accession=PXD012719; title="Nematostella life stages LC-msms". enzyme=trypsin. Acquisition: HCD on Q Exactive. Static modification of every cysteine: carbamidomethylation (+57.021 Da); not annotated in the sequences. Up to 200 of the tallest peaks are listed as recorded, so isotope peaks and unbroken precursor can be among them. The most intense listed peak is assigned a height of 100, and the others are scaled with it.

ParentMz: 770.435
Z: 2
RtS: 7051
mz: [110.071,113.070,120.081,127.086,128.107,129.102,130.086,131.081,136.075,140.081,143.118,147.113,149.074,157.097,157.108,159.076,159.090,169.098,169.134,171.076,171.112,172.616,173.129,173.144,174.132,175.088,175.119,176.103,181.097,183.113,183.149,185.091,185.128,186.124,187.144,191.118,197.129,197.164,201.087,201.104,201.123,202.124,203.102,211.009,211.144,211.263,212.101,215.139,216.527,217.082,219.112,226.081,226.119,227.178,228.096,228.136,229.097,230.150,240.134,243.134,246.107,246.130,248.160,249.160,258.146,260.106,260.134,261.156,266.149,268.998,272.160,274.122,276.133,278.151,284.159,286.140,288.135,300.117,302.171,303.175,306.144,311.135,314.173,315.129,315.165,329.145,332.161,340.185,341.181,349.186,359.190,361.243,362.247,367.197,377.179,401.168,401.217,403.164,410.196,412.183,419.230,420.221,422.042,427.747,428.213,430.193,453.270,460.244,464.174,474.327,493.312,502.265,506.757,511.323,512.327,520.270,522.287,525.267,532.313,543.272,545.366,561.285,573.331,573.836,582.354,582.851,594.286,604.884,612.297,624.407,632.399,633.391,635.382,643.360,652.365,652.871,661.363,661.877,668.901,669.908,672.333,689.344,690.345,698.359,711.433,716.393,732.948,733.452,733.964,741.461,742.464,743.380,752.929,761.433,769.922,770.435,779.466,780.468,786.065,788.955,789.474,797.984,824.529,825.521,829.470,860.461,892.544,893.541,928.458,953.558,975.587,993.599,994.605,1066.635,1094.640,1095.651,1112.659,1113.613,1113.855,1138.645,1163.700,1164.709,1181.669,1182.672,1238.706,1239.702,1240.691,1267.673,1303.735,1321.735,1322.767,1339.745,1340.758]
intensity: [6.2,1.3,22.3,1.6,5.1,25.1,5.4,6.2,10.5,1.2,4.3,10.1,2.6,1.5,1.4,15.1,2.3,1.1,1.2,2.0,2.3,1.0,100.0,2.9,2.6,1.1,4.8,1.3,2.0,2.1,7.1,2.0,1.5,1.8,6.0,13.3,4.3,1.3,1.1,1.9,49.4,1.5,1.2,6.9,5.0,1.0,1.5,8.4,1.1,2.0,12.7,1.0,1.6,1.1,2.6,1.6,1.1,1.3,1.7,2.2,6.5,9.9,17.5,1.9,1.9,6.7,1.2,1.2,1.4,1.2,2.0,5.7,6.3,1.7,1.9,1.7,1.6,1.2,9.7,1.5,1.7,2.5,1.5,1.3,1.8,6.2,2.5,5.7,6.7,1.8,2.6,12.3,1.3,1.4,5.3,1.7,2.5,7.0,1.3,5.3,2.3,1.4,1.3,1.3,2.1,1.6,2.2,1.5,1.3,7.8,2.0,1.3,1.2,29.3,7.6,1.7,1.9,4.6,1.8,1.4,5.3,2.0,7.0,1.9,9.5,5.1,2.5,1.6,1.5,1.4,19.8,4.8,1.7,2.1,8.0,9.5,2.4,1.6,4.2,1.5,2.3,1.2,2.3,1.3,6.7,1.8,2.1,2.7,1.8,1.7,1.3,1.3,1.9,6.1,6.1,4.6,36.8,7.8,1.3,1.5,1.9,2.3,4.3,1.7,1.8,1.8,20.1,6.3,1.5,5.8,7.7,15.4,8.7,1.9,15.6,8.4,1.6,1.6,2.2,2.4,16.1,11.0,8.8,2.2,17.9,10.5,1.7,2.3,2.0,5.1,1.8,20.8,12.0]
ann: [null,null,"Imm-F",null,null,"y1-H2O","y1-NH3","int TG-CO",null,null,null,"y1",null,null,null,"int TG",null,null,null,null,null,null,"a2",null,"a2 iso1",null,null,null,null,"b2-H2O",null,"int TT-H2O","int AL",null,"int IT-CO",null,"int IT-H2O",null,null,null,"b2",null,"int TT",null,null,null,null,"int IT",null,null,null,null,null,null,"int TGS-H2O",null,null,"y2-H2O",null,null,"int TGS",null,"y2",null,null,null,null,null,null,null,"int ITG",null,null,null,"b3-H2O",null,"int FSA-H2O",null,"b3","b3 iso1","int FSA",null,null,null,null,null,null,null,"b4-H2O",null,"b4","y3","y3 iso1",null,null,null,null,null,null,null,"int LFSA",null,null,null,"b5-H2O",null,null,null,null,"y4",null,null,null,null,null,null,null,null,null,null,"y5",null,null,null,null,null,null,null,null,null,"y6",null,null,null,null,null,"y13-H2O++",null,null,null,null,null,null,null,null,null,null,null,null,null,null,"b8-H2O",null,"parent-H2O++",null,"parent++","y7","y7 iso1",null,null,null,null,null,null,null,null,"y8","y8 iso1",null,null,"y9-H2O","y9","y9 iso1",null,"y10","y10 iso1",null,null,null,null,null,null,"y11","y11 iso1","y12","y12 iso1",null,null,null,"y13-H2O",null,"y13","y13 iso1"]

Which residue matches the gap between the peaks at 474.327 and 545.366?
The spacing of 71.039 matches alanine (A), whose residue mass is 71.037.

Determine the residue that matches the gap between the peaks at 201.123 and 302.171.
With a residue mass of 101.048, threonine (T) matches the gap of 101.048.

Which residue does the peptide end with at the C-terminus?
K (lysine).

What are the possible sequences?
SITGSTTLFSALLTK
Match confidence: 99%